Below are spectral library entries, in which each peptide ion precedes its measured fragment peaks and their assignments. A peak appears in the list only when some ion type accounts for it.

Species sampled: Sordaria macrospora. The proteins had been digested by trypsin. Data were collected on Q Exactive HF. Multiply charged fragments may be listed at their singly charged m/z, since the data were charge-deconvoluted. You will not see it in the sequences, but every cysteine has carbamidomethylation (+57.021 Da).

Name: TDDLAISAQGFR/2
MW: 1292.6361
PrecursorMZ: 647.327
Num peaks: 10
120.081 303 imm(F)
175.119 383 y1
217.082 222 b2
332.109 847 b3
516.230 161 b5
578.303 189 y5
665.337 999 y6
778.424 823 y7
849.458 858 y8
962.541 161 y9
Assignment confidence: 99%